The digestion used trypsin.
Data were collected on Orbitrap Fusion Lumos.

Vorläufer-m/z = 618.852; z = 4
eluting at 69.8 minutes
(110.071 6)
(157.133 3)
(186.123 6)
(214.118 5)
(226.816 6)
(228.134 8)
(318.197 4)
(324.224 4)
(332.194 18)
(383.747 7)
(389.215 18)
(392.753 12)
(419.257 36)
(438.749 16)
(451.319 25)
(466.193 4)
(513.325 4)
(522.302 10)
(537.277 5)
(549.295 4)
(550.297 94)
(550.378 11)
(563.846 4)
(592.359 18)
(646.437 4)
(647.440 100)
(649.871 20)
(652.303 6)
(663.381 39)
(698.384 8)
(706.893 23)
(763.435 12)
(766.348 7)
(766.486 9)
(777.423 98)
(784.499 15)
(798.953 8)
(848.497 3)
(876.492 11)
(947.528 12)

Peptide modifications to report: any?
Yes. Present: a TMTpro tag on the N-terminus, deamidation on N9 and a TMTpro tag on K17.

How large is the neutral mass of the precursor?
2471.379 Da, found by subtracting 1.00728 from the m/z and multiplying the difference by 4.

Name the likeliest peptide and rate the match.
(tmtpro)-NMINVALNN(deam)GTLQHPVK(tmtpro)
Probability: 98%

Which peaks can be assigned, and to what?
110.07 is H immonium; 186.12 is internal-NV-CO; 214.12 is internal-NV; 228.13 is internal-IN; 324.22 is y3^2; 392.75 is y4^2; 419.26 is b1; 451.32 is y1; 513.33 is y6^2; 522.30 is a2; 550.30 is b2; 563.85 is y7^2; 592.36 is y8^2; 647.44 is y3; 649.87 is y9^2; 663.38 is b3; 698.38 is y10-NH3^2; 706.89 is y10^2; 763.44 is y11^2; 766.49 is y4-H2O; 777.42 is b4; 784.50 is y4; 798.95 is y12^2; 848.50 is a5; 876.49 is b5; 947.53 is b6

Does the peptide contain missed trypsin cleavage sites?
None present.

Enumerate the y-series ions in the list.
y1, y3, y4, y6, y7, y8, y9, y10, y11 and y12.